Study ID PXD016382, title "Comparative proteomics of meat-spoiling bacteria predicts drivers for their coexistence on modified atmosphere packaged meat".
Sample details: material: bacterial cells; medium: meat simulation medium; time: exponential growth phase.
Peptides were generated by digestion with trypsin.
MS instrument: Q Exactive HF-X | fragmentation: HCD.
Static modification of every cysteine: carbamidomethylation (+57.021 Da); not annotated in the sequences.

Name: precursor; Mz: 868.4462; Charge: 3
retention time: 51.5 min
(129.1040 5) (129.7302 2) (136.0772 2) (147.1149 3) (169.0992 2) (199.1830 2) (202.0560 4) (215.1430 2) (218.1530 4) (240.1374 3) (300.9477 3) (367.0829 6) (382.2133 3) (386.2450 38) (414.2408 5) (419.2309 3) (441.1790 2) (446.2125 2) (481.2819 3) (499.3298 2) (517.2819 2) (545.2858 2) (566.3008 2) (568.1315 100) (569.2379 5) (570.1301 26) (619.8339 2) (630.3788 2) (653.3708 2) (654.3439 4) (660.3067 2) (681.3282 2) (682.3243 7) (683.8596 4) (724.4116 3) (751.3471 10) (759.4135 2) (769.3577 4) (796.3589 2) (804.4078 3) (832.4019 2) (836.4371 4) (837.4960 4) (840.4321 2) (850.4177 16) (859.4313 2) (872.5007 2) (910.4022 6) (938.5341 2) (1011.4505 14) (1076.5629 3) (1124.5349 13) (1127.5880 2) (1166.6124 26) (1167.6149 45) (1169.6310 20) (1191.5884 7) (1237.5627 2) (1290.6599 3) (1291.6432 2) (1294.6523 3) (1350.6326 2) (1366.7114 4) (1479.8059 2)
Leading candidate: KN(deam)GLPAAALTGQDAGIITNDDFSNAK - fairly confident
PTMs: deamidation on N2
Molecular formula: C111H179N31O41
Precursor error: +11.2 ppm
Share of listed intensity explained: 26%
Bond coverage: 17 of 25
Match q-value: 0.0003
Neutral mass: 2602.317 Da
Ion assignments:
129.1040,y1-H2O+
147.1149,y1+
218.1530,y2+
386.2450,a4+
414.2408,b4+
419.2309,y4+
566.3008,y5+
619.8339,b13++
653.3708,b7+
681.3282,y6+
683.8596,b15++
724.4116,b8+
796.3589,y7+
837.4960,b9+
910.4022,y8+
938.5341,b10+
1011.4505,y9+
1124.5349,y10+
1294.6523,y12+
1366.7114,b15+
1479.8059,b16+